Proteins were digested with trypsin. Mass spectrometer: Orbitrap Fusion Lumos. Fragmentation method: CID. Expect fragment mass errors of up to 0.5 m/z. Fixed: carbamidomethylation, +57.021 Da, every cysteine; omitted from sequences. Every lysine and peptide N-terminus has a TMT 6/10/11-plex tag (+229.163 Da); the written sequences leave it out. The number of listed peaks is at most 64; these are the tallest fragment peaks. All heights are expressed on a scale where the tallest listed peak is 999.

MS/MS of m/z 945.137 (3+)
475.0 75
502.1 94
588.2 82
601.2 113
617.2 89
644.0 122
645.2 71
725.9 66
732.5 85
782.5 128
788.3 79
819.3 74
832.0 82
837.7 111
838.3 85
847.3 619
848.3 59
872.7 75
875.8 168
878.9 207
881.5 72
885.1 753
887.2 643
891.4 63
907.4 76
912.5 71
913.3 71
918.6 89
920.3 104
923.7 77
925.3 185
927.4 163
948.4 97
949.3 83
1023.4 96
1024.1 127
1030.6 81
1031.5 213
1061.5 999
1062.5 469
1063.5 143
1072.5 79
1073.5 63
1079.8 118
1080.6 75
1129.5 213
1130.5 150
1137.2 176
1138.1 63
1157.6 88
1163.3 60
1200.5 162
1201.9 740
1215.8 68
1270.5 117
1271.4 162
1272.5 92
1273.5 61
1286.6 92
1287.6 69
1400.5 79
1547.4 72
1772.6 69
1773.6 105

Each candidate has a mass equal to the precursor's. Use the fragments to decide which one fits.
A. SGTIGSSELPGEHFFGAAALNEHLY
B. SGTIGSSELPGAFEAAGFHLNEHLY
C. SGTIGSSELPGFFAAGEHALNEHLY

SGTIGSSELPGAFEAAGFHLNEHLY, listed as B.

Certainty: 99%
Assignments:
1061.5 b9
885.1 b24^3+
1201.9 b22^2+
887.2 y16^2+
847.3 b23^3+
1062.5 b9 isotope
1129.5 y9
925.3 y7
1137.2 b21^2+
1200.5 y10
1130.5 y9 isotope
644.0 b12^2+
1079.8 b20^2+
1270.5 b23^2+
948.4 b8
1023.4 b19^2+
1286.6 b12
838.3 y15^2+
732.5 b6
588.2 b4
1072.5 y8
1400.5 y12
788.3 y6
907.4 y7-H2O
819.3 b7
881.5 b17^2+
1287.6 b12 isotope
1215.8 b11
1073.5 y8 isotope